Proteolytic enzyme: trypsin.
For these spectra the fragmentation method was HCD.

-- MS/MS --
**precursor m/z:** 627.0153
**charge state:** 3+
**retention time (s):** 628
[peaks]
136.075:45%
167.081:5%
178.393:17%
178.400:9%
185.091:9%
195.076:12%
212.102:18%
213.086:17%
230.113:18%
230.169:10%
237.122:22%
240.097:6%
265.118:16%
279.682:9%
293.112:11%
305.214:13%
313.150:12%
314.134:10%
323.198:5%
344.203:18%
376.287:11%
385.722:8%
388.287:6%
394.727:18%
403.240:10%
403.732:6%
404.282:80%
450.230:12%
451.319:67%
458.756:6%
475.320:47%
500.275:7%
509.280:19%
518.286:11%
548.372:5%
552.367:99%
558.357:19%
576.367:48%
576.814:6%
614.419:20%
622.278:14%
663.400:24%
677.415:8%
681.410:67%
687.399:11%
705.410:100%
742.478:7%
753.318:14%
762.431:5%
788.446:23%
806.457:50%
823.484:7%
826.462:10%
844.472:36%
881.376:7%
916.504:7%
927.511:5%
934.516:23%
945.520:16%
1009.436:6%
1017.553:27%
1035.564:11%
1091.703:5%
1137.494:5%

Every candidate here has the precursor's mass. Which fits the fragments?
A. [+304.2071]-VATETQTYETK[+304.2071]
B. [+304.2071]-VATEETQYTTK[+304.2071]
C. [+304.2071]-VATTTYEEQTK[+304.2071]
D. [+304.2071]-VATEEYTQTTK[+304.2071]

The answer is A.

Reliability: near certain
Peak labels: 451.319 y1, 552.367 y2, 681.410 y3, 844.472 y4, 945.520 y5, 404.282 b1, 475.320 b2, 576.367 b3, 705.410 b4, 806.457 b5, 934.516 b6, 1035.564 b7, 663.400 y3-18, 826.462 y4-18, 927.511 y5-18, 558.357 b3-18, 687.399 b4-18, 788.446 b5-18, 916.504 b6-18, 1017.553 b7-18, 376.287 a1, 548.372 a3, 677.415 a4, 212.102 internal TQ-18, 230.113 internal TQ, 237.122 internal TY-28, 265.118 internal TY, 293.112 internal YE, 136.075 imm(Y), 305.214 whole tag